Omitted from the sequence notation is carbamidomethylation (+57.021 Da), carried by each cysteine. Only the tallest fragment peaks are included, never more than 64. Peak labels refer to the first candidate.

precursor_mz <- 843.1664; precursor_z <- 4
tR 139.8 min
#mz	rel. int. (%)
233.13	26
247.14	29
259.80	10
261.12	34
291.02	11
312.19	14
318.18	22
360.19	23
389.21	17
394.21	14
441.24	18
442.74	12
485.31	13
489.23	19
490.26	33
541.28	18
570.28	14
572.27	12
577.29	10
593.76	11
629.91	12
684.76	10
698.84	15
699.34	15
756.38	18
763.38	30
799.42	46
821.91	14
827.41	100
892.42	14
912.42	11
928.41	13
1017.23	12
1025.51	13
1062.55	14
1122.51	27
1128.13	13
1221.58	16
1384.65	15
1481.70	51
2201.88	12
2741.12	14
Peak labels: b7 at 827.41; y13 at 1481.70; a7 at 799.42; int(PY) at 261.12; y5 at 490.26; y7 at 763.38; int(FV) at 247.14; y10 at 1122.51; int(PY-CO) at 233.13; int(VPY) at 360.19; y3 at 318.18; int(PYVE) at 489.23; b4 at 541.28; b6 at 756.38; int(PTLE) at 441.24; y4 at 389.21; y11 at 1221.58; y12 at 1384.65; b12^2 iso1 at 699.34; b12^2 at 698.84; b14^2 at 821.91; int(PTLEE) at 570.28; int(PTL) at 312.19; y8 at 892.42; int(FVF) at 394.21; b9 at 1025.51
Best candidate: RQQQQSAPTLEEFVFVPYVETECLTANGK 99%
Mods: only the fixed ones
Chemical formula: C148H229N39O49S
Bonds covered: 15 of 28
Observed mass: 3368.636 Da
Order not shown by the fragments: R1-Q4, Q5-S6, P8-T9, L10-E12, F13-V14, F15-V16, E20-T21, C23-L24, N27-K29

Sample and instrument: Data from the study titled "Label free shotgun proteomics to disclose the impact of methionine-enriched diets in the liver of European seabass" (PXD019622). Species: Dicentrarchus labrax. Sample details: material: liver; time: 85 days of feeding. Protein digestion was performed with trypsin. MS/MS acquired on Q Exactive.